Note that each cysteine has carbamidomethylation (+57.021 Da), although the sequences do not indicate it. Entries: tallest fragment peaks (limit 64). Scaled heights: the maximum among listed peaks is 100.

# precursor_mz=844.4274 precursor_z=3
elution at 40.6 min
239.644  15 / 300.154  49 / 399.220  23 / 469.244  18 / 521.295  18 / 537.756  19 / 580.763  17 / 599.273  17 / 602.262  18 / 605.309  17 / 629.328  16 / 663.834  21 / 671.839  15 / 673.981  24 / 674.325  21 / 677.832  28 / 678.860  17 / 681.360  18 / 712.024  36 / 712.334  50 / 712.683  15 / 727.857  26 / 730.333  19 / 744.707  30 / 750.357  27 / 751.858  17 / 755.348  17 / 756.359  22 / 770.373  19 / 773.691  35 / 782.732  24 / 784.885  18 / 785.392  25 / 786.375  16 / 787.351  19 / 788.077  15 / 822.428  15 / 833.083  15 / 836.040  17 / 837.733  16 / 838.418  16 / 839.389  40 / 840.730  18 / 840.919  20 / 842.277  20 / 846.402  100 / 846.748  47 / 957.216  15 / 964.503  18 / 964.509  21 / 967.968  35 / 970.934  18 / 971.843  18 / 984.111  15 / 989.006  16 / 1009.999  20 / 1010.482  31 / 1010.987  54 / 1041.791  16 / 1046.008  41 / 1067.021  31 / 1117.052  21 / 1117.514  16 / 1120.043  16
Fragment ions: 840.919 y14^2 | 1010.482 y17^2 +SHD | 1067.021 y18^2 +I | 744.707 y19^3 +V | 300.154 b3 +GEL | 399.220 b4 +V | 964.509 b9 | 1046.008 b19^2 | 605.309 y10-17^2 | 838.418 prec-18^3 | 1010.987 y17^2 M+1
Candidate peptides:
* GELVISHDIPDENSLKIDDFFK (very likely, 90%)
Chemical formula: C114H175N27O38 | Calculated monoisotopic mass: 2530.2591 Da | Error: +0.5 ppm | Matched intensity: 22% | Bonds covered: 6 of 21 | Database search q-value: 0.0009

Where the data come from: Sample from Flavobacterium sp. F52. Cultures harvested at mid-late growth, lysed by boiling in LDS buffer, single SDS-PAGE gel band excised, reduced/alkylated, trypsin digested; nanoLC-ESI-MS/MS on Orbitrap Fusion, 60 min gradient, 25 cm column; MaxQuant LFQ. The sample: strain: DSM2064 (UW101); material: whole cells; medium: minimal A medium with glucose. Cleavage enzyme: trypsin. Spectra were acquired on Orbitrap Fusion.